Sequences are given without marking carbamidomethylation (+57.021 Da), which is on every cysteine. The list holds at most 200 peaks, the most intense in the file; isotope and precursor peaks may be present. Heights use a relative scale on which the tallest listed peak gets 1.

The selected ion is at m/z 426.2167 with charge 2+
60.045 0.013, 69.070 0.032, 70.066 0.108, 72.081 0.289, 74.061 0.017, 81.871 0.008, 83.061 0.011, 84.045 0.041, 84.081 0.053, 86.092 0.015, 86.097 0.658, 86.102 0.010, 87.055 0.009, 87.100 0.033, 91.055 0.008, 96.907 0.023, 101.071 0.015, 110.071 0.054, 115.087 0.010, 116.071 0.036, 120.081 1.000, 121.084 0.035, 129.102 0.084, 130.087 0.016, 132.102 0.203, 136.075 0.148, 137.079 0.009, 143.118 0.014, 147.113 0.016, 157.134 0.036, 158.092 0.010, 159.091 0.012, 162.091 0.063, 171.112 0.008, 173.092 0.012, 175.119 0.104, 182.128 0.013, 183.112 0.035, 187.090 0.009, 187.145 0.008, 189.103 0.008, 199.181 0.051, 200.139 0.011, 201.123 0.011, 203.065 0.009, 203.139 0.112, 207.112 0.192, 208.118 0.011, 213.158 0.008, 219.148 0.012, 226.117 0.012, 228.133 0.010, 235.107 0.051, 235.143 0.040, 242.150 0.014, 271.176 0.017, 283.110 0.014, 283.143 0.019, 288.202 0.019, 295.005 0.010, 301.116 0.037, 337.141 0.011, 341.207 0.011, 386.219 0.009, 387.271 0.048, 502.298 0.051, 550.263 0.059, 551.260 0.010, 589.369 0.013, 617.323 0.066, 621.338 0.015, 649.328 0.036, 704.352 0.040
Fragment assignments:
175.119 → y1 +R
288.202 → y2 +L
387.271 → y3 +V
502.298 → y4 +D
617.323 → y5 +D
704.352 → y6 +S
235.107 → b2 +FS
158.092 → y1-NH3
271.176 → y2-NH3
207.112 → a2
203.065 → internal SD
213.158 → internal VL
60.045 → imm(S)
72.081 → imm(V)
86.097 → imm(L/I)
120.081 → imm(F)
87.100 → imm(L/I) iso1
121.084 → imm(F) iso1
208.118 → a2 iso1
Sequence: FSDDVLR
Certainty: likely, 80%
Other contenders: YADDVLR [unlikely, 15%]

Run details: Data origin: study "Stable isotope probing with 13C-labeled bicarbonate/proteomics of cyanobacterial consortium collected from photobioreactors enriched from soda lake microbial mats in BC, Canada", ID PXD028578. The origin of the sample is Phormidium sp. OSCR. Proteolytic enzyme: trypsin. These are HCD spectra acquired on Q Exactive.